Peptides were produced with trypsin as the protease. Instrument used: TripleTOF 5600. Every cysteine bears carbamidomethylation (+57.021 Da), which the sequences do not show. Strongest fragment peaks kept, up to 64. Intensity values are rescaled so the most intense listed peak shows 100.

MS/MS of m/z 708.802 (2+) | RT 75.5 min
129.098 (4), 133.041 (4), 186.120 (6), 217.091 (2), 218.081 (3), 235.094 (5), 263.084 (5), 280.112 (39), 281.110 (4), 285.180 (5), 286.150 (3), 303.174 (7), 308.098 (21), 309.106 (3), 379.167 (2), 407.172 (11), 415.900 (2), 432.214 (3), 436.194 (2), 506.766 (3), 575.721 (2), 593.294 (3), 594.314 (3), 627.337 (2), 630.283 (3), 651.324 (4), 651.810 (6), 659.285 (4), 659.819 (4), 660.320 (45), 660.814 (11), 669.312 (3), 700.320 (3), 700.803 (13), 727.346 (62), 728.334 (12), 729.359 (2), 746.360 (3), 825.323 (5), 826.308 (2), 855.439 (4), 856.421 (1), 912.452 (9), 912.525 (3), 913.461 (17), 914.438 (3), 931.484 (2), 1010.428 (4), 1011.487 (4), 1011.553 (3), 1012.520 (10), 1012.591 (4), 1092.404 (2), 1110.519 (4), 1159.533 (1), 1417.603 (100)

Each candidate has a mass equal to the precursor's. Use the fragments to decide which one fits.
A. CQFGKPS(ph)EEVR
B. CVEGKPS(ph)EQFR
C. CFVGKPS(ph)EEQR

Option C: CFVGKPS(ph)EEQR.

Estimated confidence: 99%
Peak assignments: 133.04 (a1), 280.11 (a2), 286.15 (y2-NH3), 303.17 (y2), 308.10 (b2), 407.17 (b3), 432.21 (y3), 630.28 (y5-H3PO4), 659.82 (prec-H3PO4²⁺), 727.35 (y6-H3PO4), 825.32 (y6), 855.44 (y7-H3PO4), 912.45 (y8-H3PO4), 1010.43 (y8)